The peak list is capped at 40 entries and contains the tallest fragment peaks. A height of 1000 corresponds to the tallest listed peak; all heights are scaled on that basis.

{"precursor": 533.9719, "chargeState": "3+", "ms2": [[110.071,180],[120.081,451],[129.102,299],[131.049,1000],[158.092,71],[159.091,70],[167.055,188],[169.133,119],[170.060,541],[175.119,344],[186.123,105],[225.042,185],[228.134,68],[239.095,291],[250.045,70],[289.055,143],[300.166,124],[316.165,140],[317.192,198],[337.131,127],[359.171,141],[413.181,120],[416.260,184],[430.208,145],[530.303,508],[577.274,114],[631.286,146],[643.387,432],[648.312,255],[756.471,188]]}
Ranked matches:
1. NPFAFAPVLLNVAAR - 0.99
Elemental formula: C76H118N20O18
Share of listed intensity explained: 52%
Backbone bonds with an ion: 10 of 14
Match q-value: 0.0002
From protein: Afamin (Afm, P36953)
Observed mass: 1598.894 Da
Order not shown by the fragments: N1-F3, P7-V8
Ion assignments: 120.081 immonium F, 158.092 y1-NH3, 175.119 y1, 228.134 int(LN), 300.166 y3-NH3, 316.165 int(PFA), 317.192 y3, 359.171 b3, 413.181 b4-NH3, 416.260 y4, 430.208 b4, 530.303 y5, 577.274 b5, 631.286 b6-NH3, 643.387 y6, 648.312 b6, 756.471 y7

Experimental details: The sample was sourced from Rattus norvegicus. The sample: method: nanoLC-MS/MS, data-dependent acquisition, label-free. Protein digestion was performed with trypsin.